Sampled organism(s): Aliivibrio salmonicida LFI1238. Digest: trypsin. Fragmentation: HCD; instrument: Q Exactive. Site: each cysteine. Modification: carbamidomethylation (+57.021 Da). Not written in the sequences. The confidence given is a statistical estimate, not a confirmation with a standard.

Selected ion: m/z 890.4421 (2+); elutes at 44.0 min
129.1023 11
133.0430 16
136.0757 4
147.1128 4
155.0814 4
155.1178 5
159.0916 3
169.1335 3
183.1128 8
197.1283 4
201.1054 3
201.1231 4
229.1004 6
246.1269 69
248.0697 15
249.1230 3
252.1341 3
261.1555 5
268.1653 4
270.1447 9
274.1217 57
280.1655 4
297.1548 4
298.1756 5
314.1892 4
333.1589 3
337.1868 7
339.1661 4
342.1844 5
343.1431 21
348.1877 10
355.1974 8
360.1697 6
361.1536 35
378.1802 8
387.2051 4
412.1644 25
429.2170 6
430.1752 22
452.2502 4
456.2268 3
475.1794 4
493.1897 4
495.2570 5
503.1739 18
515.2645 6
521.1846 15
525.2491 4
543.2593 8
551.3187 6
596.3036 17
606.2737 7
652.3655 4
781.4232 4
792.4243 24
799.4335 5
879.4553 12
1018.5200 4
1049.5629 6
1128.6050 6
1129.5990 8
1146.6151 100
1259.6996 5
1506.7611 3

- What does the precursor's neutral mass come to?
  1778.870 Da; that is (m/z − 1.00728) times 2.

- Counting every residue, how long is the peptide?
  Residue count: 16.

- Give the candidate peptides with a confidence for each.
  CLSCIPGLSPVTFSNK (prob. 99%)

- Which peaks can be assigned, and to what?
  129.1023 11 y1-H2O
133.0430 16 a1
136.0757 4 ?
147.1128 4 y1
155.0814 4 int(PG)
155.1178 5 ?
159.0916 3 ?
169.1335 3 int(PV-CO)
183.1128 8 int(LS-H2O)
197.1283 4 int(PV)
201.1054 3 ?
201.1231 4 int(LS)
229.1004 6 ?
246.1269 69 a2
248.0697 15 int(SC)
249.1230 3 int(TF)
252.1341 3 ?
261.1555 5 y2
268.1653 4 int(IPG)
270.1447 9 ?
274.1217 57 b2
280.1655 4 int(LSP-H2O)
297.1548 4 ?
298.1756 5 int(LSP)
314.1892 4 ?
333.1589 3 a3
337.1868 7 ?
339.1661 4 ?
342.1844 5 ?
343.1431 21 b3-H2O
348.1877 10 y3
355.1974 8 int(PGLS)
360.1697 6 ?
361.1536 35 b3
378.1802 8 ?
387.2051 4 ?
412.1644 25 ?
429.2170 6 ?
430.1752 22 ?
452.2502 4 int(PGLSP)
456.2268 3 ?
475.1794 4 ?
493.1897 4 a4
495.2570 5 y4
503.1739 18 b4-H2O
515.2645 6 ?
521.1846 15 b4
525.2491 4 ?
543.2593 8 ?
551.3187 6 int(PGLSPV)
596.3036 17 y5
606.2737 7 ?
652.3655 4 ?
781.4232 4 ?
792.4243 24 y7
799.4335 5 ?
879.4553 12 y8
1018.5200 4 ?
1049.5629 6 y10
1128.6050 6 y11-H2O
1129.5990 8 y11-NH3
1146.6151 100 y11
1259.6996 5 y12
1506.7611 3 y14

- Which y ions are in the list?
  y1, y2, y3, y4, y5, y7, y8, y10, y11, y12 and y14.

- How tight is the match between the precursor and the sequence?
  The calculated value is m/z 890.4420, and the resulting error is +0.1 ppm.

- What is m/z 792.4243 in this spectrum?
  The ion at m/z 792.4243 is y7, corresponding to the last 7 residues (PVTFSNK), charge 1+.

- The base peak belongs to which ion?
  At m/z 1146.6151: y11, corresponding to the last 11 residues (PGLSPVTFSNK), charge 1+.